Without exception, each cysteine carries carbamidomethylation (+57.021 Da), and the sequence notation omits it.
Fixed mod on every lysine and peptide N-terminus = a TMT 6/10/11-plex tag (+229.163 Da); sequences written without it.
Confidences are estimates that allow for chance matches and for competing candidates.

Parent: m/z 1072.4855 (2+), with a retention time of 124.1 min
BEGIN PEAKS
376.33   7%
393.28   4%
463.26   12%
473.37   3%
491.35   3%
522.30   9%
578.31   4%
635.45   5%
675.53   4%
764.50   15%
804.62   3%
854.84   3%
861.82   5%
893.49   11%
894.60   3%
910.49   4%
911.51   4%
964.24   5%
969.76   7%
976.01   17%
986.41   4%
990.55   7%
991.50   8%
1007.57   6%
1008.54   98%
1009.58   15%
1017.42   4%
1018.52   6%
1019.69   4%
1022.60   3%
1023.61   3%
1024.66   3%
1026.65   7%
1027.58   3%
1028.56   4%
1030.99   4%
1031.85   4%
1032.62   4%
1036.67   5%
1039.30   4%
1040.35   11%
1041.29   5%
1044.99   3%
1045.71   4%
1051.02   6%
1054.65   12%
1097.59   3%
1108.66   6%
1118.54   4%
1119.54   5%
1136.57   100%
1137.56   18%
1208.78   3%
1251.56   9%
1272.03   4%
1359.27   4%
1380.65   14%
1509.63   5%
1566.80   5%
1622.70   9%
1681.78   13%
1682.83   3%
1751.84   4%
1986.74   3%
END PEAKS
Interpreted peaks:
* 376.33 = y3
* 463.26 = y4
* 578.31 = y5
* 1136.57 = y11
* 1251.56 = y12
* 1509.63 = y14
* 1622.70 = y15
* 393.28 = b1
* 522.30 = b2
* 635.45 = b3
* 893.49 = b5
* 1566.80 = b12
* 1681.78 = b13
* 1108.66 = a8
* 764.50 = b4 or y7
* 991.50 = y9-NH3 or b6-NH3
* 1008.54 = b6 or y9
* 1380.65 = y13 or b10
* 894.60 = b5 isotope
* 1137.56 = y11 isotope
* 1682.83 = b13 isotope
Best candidate: YELEEDGAPFGEDSNSR (prob. 99%)
Modifications: only the fixed ones | Monoisotopic mass: 2142.9545 Da | Cleavages seen: 8 of 16 | From protein: Nardilysin (Nrdc, Q8BHG1) | Residues: 1104-1120 | Organism: Mus musculus | Measured neutral mass: 2142.956 Da

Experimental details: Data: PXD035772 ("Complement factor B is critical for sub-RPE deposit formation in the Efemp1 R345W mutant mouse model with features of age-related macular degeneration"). Source species: Mus musculus. Proteolysis was carried out with trypsin. Spectra were acquired by CID fragmentation; the instrument was Orbitrap Fusion Lumos. Expect fragment mass errors of up to 0.5 m/z.